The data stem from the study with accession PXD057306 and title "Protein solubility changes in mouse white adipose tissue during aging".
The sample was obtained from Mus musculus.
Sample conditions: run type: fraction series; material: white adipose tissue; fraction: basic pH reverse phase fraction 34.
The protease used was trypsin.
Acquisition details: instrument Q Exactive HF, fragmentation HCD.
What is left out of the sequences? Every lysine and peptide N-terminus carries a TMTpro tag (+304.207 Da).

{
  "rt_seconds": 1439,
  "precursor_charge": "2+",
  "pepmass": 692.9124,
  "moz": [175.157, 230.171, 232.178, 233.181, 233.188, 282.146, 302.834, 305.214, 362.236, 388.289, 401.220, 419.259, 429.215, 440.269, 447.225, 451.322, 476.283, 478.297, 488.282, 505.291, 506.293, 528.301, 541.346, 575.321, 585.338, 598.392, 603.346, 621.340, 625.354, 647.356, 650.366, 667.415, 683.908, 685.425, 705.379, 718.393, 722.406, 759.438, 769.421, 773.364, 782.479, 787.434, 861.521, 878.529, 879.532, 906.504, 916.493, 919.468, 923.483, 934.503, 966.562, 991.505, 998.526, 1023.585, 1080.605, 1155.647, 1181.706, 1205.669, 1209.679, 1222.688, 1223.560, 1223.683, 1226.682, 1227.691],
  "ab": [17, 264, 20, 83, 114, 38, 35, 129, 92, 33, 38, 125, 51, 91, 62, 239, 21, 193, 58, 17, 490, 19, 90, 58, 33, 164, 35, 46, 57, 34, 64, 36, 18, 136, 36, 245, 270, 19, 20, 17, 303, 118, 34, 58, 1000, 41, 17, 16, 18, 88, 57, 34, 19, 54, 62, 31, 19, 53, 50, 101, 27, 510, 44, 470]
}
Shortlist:
#1 GGSPPSFK (99%)
Modified residues: only the fixed ones; Theoretical neutral mass: 1383.8007 Da; Share of listed intensity explained: 54%; Cleavages seen: 7 of 7; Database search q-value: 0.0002; Protein match: Urokinase-type plasminogen activator (Plau, P06869); Observed mass: 1383.810 Da; Order not shown by the fragments: none
Interpreted peaks:
| m/z | ion |
|---|---|
| 282.146 | int SPP |
| 305.214 | tag ion |
| 362.236 | b1 |
| 419.259 | b2 |
| 429.215 | int PPSF |
| 440.269 | y5²⁺ |
| 451.322 | y1 |
| 478.297 | a3 |
| 488.282 | b3-H2O |
| 506.293 | b3 |
| 585.338 | b4-H2O |
| 598.392 | y2 |
| 603.346 | b4 |
| 667.415 | y3-H2O |
| 683.908 | parent-H2O²⁺ |
| 685.425 | y3 |
| 759.438 | a6 |
| 769.421 | b6-H2O |
| 782.479 | y4 |
| 787.434 | b6 |
| 861.521 | y5-H2O |
| 879.532 | y5 |
| 906.504 | a7 |
| 916.493 | b7-H2O |
| 934.503 | b7 |
| 966.562 | y6 |
| 1023.585 | y7 |